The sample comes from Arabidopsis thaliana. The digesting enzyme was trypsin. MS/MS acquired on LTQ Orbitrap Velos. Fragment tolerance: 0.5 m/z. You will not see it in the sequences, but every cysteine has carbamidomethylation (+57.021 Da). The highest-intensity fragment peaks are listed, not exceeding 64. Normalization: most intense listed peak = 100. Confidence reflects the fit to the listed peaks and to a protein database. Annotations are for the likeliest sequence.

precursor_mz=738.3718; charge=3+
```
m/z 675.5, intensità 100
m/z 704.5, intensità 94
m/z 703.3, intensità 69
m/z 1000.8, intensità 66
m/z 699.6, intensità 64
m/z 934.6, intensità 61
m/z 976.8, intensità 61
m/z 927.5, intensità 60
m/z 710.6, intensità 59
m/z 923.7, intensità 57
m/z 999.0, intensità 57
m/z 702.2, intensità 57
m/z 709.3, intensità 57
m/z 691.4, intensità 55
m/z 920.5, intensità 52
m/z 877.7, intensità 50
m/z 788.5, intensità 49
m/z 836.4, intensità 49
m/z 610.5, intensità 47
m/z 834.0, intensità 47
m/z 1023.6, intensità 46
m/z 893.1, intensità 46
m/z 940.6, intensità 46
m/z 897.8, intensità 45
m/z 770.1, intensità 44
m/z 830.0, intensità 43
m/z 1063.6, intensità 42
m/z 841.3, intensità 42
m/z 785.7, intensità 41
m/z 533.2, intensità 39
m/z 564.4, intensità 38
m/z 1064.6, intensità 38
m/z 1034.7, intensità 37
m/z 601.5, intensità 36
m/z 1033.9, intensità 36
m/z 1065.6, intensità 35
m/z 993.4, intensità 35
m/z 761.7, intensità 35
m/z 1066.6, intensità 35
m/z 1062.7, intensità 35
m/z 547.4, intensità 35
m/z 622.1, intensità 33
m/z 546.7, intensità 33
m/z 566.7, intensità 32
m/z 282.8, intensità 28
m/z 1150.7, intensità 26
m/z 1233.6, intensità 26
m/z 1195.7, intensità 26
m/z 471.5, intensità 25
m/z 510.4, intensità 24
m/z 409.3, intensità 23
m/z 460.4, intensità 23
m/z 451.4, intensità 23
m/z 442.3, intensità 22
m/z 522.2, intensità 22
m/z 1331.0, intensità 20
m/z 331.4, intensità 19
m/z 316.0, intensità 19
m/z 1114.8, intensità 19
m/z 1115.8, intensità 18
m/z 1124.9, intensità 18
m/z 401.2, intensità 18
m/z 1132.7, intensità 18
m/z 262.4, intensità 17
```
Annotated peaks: 331.4 y(3); 460.4 y(4); 547.4 y(5); 675.5 y(6); 788.5 y(7); 976.8 y(9); 934.6 b(8); 770.1 b(14)^2; 834.0 b(15)^2; 877.7 b(16)^2; 442.3 y(4)-H2O; 1063.6 y(10) or b(9); 1132.7 b(10)-H2O or y(11)-H2O; 1150.7 y(11) or b(10)
Peptide candidates:
  (+42.01)-LKDFVSAMESSSTIQSEIAK (possible)
  LK(+42.01)DFVSAMESSSTIQSEIAK (unlikely)
Same sequence; the site is what is uncertain.